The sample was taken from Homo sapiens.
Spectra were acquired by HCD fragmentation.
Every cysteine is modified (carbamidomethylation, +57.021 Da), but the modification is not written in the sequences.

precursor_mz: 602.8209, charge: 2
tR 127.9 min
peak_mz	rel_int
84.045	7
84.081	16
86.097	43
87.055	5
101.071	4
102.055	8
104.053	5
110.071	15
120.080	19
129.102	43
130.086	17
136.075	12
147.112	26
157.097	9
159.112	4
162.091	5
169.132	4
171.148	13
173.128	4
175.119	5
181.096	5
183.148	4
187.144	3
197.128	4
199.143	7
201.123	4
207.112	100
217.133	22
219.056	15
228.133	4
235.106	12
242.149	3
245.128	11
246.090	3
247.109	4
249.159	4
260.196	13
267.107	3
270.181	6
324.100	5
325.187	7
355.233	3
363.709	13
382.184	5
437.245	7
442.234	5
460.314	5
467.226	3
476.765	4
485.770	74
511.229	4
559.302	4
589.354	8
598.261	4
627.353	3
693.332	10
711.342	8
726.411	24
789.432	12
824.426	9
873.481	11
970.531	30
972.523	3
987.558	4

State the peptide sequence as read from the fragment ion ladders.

The precursor's neutral mass is 1203.627 Da, given m/z 602.8209 and charge 2+.

y ions, from the C-terminus, starting at water plus a proton (19.018):
y1 147.112: +128.094 = K
y2 260.196: +113.084 = L/I
y4 460.314: +200.118 = a gap that fits L/I + S, or T + V (order open)
y5 589.354: +129.040 = E
y6 726.411: +137.057 = H
y7 873.481: +147.070 = F
y8 970.531: +97.050 = P
Delta mass, final y ion to intact peptide (MH+): 234.10 = a gap that fits A + Y, or F + S, or H + P (order open)

Putting the steps together: (234.10 Da)PFHE(200.118 Da)LK. This is not a full sequence. Each L may be isoleucine.

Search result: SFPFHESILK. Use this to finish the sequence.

234.10 Da is SF, whose residues add up to 234.100.
200.118 Da is SI, whose residues add up to 200.116.
The whole peptide comes to 1203.629 Da, against 1203.627 measured.

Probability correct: 0.99
Assignments: 84.045 E-H2O immonium; 84.081 K-NH3 immonium; 86.097 L/I immonium; 102.055 E immonium; 110.071 H immonium; 120.080 F immonium; 129.102 y1-H2O; 130.086 y1-NH3; 147.112 y1; 173.128 int(SI-CO); 201.123 int(SI); 207.112 a2; 217.133 int(FP-CO); 235.106 b2; 245.128 int(FP); 260.196 y2; 267.107 int(HE); 363.709 y6^2; 382.184 int(PFH); 437.245 y7^2; 460.314 y4; 467.226 int(HESI); 476.765 y8-H2O^2; 485.770 y8^2; 511.229 int(PFHE); 559.302 y9^2; 589.354 y5; 598.261 int(PFHES); 711.342 int(PFHESI); 726.411 y6; 873.481 y7; 970.531 y8